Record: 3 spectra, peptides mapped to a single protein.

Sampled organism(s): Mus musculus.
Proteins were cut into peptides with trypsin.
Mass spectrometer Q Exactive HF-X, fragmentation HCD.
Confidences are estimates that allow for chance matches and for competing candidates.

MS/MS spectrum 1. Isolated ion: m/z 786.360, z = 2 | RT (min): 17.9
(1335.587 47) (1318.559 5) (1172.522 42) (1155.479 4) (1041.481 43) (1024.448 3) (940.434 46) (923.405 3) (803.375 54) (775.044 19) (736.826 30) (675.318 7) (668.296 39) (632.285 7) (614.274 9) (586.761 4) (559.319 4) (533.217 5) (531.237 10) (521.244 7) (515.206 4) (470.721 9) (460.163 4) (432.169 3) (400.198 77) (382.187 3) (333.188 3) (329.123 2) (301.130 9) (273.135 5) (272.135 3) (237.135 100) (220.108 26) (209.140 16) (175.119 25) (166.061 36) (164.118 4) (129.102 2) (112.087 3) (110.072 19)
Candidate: VHYMTHGANNNSAR, probability 99%
Annotation:
(1335.587 47) [y12] (1318.559 5) [y12-NH3] (1172.522 42) [y11] (1155.479 4) [n/a] (1041.481 43) [y10] (1024.448 3) [y10-NH3] (940.434 46) [y9] (923.405 3) [y9-NH3] (803.375 54) [y8] (775.044 19) [n/a] (736.826 30) [y13^2] (675.318 7) [y6] (668.296 39) [y12^2] (632.285 7) [b5] (614.274 9) [b5-H2O] (586.761 4) [y11^2] (559.319 4) [n/a] (533.217 5) [internal HYMT] (531.237 10) [b4] (521.244 7) [y10^2] (515.206 4) [n/a] (470.721 9) [y9^2] (460.163 4) [n/a] (432.169 3) [internal HYM] (400.198 77) [b3] (382.187 3) [b3-H2O] (333.188 3) [y3] (329.123 2) [n/a] (301.130 9) [internal HY] (273.135 5) [internal HY-CO] (272.135 3) [n/a] (237.135 100) [b2] (220.108 26) [n/a] (209.140 16) [a2] (175.119 25) [y1] (166.061 36) [n/a] (164.118 4) [n/a] (129.102 2) [n/a] (112.087 3) [immonium R-NH3] (110.072 19) [immonium H]

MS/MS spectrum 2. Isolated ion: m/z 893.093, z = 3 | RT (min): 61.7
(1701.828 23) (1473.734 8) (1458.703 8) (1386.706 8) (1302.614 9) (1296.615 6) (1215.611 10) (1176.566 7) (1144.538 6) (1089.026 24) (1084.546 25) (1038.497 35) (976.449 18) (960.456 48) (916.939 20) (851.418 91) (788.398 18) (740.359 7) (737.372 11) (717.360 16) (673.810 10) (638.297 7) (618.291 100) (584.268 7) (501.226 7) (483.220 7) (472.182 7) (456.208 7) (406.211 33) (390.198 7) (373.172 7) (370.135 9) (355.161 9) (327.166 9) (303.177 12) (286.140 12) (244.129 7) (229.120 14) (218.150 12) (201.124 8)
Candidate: LDGSQTGVSMPMSGNGEKLAVPDGMAK, probability 99%
Annotation:
(1701.828 23) [y17] (1473.734 8) [y15] (1458.703 8) [n/a] (1386.706 8) [y14] (1302.614 9) [n/a] (1296.615 6) [n/a] (1215.611 10) [n/a] (1176.566 7) [n/a] (1144.538 6) [y23-NH3^2] (1089.026 24) [y22^2] (1084.546 25) [n/a] (1038.497 35) [y21^2] (976.449 18) [b10] (960.456 48) [y19^2] (916.939 20) [y18^2] (851.418 91) [y17^2] (788.398 18) [y8] (740.359 7) [b8-H2O] (737.372 11) [y15^2] (717.360 16) [y7] (673.810 10) [n/a] (638.297 7) [n/a] (618.291 100) [y6] (584.268 7) [b6-H2O] (501.226 7) [b5] (483.220 7) [b5-H2O] (472.182 7) [n/a] (456.208 7) [n/a] (406.211 33) [y4] (390.198 7) [n/a] (373.172 7) [b4] (370.135 9) [n/a] (355.161 9) [b4-H2O] (327.166 9) [n/a] (303.177 12) [n/a] (286.140 12) [b3] (244.129 7) [internal GVS] (229.120 14) [b2] (218.150 12) [y2] (201.124 8) [a2]

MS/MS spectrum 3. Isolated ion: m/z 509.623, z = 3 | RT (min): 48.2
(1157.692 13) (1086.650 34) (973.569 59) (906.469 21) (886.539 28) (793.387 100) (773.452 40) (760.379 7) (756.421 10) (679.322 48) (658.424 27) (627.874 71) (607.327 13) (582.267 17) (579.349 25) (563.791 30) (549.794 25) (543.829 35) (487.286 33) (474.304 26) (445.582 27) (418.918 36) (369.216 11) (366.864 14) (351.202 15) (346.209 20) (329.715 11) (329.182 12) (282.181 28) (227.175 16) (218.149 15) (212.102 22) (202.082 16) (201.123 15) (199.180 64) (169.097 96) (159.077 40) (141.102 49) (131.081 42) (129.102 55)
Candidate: ASNPALSLDALKQAK, probability 99%
Annotation:
(1157.692 13) [y11] (1086.650 34) [y10] (973.569 59) [y9] (906.469 21) [n/a] (886.539 28) [y8] (793.387 100) [n/a] (773.452 40) [y7] (760.379 7) [n/a] (756.421 10) [y7-NH3] (679.322 48) [n/a] (658.424 27) [y6] (627.874 71) [y12^2] (607.327 13) [n/a] (582.267 17) [n/a] (579.349 25) [y11^2] (563.791 30) [n/a] (549.794 25) [n/a] (543.829 35) [y10^2] (487.286 33) [y9^2] (474.304 26) [y4] (445.582 27) [n/a] (418.918 36) [y12^3] (369.216 11) [internal PALS] (366.864 14) [n/a] (351.202 15) [n/a] (346.209 20) [y3] (329.715 11) [y6^2] (329.182 12) [y3-NH3] (282.181 28) [internal PAL] (227.175 16) [n/a] (218.149 15) [y2] (212.102 22) [internal NP] (202.082 16) [internal SN] (201.123 15) [y2-NH3] (199.180 64) [n/a] (169.097 96) [internal PA] (159.077 40) [b2] (141.102 49) [internal PA-CO] (131.081 42) [a2] (129.102 55) [y1-H2O]

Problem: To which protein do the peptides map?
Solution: Sal-like protein 4 (Sall4, Q8BX22).

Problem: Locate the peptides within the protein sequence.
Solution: ASNPALSLDALKQAK (280-294), VHYMTHGANNNSAR (925-938), LDGSQTGVSMPMSGNGEKLAVPDGMAK (1026-1052).

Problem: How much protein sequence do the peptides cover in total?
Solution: 5% coverage, from 56 of 1067 residues.